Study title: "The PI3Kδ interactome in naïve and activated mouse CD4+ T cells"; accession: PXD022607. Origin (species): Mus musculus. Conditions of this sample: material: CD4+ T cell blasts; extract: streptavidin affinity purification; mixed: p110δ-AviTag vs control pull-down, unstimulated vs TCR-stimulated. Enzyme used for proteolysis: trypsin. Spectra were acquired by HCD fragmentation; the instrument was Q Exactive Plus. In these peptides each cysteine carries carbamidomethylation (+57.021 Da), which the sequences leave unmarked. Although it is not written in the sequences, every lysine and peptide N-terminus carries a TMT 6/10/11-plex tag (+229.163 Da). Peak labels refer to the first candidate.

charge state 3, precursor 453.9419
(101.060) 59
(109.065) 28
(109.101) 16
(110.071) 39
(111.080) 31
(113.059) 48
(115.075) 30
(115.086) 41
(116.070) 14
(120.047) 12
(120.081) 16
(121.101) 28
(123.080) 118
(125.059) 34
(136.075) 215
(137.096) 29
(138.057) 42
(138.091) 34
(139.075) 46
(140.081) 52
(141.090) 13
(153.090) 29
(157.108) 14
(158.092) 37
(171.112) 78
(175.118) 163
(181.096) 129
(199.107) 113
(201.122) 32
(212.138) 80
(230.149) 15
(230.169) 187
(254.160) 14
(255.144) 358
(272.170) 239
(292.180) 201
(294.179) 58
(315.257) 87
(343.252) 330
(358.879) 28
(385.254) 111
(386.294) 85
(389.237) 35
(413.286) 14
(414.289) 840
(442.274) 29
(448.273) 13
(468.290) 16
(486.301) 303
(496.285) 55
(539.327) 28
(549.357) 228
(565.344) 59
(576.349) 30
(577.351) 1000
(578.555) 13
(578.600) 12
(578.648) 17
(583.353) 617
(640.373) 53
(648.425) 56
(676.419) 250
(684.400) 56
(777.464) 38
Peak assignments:
175.118 → y1 +R
272.170 → y2 +P
385.254 → y3 +I
486.301 → y4 +T
583.353 → y5 +P
292.180 → y5^2+
684.400 → y6 +T
343.252 → b1 +L
414.289 → b2 +A
577.351 → b3 +Y
676.419 → b4 +V
777.464 → b5 +T
157.108 → y1-18
158.092 → y1-17
254.160 → y2-18
255.144 → y2-17
468.290 → y4-18
565.344 → y5-18
315.257 → a1
386.294 → a2
549.357 → a3
648.425 → a4
171.112 → TP-28 internal
181.096 → TP-18 internal
199.107 → TP internal
201.122 → VT internal
136.075 → imm. Y
230.169 → intact tag
Possible peptides:
1. LAYVTPTIPR, high
Calculated monoisotopic mass: 1358.8125 Da
Explained intensity: 83%
Bond coverage: 9 of 9
From protein: Protein phosphatase 1 regulatory subunit 12A (Ppp1r12a, Q9DBR7)
Location: 494-503
Protein's organism: Mus musculus
Neutral mass: 1358.804 Da
Order taken from the database: none